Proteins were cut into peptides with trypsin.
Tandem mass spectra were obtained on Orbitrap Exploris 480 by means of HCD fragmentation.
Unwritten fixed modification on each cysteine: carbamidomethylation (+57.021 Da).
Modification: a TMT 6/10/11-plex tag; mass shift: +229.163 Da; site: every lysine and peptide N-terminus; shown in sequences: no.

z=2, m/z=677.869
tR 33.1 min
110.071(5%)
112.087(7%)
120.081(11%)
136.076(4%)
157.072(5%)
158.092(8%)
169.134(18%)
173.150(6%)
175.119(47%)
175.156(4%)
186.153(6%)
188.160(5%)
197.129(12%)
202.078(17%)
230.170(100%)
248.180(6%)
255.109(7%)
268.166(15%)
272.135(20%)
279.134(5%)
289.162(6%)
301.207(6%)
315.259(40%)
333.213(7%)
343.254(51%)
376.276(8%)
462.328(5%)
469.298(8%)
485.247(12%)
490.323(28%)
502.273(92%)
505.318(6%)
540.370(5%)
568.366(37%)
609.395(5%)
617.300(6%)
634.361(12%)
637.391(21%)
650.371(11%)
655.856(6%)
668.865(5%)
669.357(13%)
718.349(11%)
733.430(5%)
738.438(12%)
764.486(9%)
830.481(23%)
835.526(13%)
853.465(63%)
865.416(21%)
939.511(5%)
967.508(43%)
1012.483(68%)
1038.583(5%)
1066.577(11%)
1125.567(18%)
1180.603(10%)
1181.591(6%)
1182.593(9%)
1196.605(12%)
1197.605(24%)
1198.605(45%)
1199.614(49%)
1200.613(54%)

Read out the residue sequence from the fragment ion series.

The precursor at m/z 677.869, charge 2+, has a neutral mass of 1353.723 Da.

With water plus a proton (19.018) as the starting point, the y ladder from the C-terminus reads:
y1 175.119: +156.101 = R
y2 289.162: +114.043 = N
y4 502.273: +213.111 = tentatively G + R, or N + V, order unknown
y5 617.300: +115.027 = D
y6 718.349: +101.049 = T
y7 865.416: +147.067 = F
y8 1012.483: +147.067 = F
From the last y ion to the intact peptide (MH+): 342.25 = L/I with the terminal +229.16

b series, N-terminal end first, starting from the mass of a proton (1.007):
b1 343.254: +342.247 = L/I with the terminal +229.16
b2 490.323: +147.069 = F
b3 637.391: +147.068 = F
b4 738.438: +101.047 = T
b5 853.465: +115.027 = D
b6 967.508: +114.043 = N
b7 1066.577: +99.069 = V
From: last b ion; to: whole peptide (MH+ - H2O); difference: 270.14 = tentatively N + R, order unknown

The peptide matched here is IFFTDNVNR; its mass is calculated as 1353.724 Da. These steps cannot tell L from I.

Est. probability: 99%
Fragment ions: imm(R-17) at 112.087, imm(F) at 120.081, y1-17 at 158.092, y1 at 175.119, intact tag at 230.170, y2-17 at 272.135, y2 at 289.162, a1 at 315.259, b1 at 343.254, a2 at 462.328, y4-17 at 485.247, b2 at 490.323, y4 at 502.273, a3 at 609.395, y5 at 617.300, b3 at 637.391, precursor-18(2+) at 668.865, precursor-17(2+) at 669.357, y6 at 718.349, b4 at 738.438, b5 at 853.465, y7 at 865.416, a6 at 939.511, b6 at 967.508, y8 at 1012.483, a7 at 1038.583, b7 at 1066.577